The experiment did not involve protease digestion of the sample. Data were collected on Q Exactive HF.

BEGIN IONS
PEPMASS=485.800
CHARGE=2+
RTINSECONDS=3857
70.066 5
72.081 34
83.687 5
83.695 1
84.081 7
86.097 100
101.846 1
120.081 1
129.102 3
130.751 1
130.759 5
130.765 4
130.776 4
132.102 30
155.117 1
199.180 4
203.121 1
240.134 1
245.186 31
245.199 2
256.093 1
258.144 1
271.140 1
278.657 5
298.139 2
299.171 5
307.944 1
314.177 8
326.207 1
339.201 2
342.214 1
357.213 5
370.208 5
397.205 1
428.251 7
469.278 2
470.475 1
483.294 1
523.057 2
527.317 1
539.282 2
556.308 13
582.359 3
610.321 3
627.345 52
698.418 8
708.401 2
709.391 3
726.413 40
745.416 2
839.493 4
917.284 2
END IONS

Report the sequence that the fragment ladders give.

With m/z 485.800 and charge 2+, the precursor has a neutral mass of 969.585 Da.

b ladder (N-terminus first), start = proton (1.007):
b2 258.144: +257.137 = a gap that fits E + K, or R + T (order open)
b3 357.213: +99.069 = V
b4 428.251: +71.038 = A
b5 556.308: +128.057 = Q
b6 627.345: +71.037 = A
b7 726.413: +99.068 = V
b8 839.493: +113.080 = L/I
Last b -> MH+ - H2O (whole peptide): 113.09 = L/I

Partial sequence: {257.137}VAQAVLL. Read L as L or I.

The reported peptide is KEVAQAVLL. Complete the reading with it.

The gap of 257.137 is KE, calculated 257.138.
Total: 969.586 Da calculated, 969.585 Da from the precursor.

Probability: 0.99
Matched peaks: 72.081 -> Imm-V, 84.081 -> Imm-K-NH3, 86.097 -> Imm-L/I, 132.102 -> y1, 240.134 -> b2-H2O, 245.186 -> y2, 258.144 -> b2, 271.140 -> AQA internal, 278.657 -> b5++, 299.171 -> VAQ internal, 314.177 -> b6++, 339.201 -> b3-H2O, 357.213 -> b3, 370.208 -> VAQA internal, 428.251 -> b4, 539.282 -> b5-NH3, 556.308 -> b5, 610.321 -> b6-NH3, 627.345 -> b6, 698.418 -> a7, 708.401 -> b7-H2O, 709.391 -> b7-NH3, 726.413 -> b7, 839.493 -> b8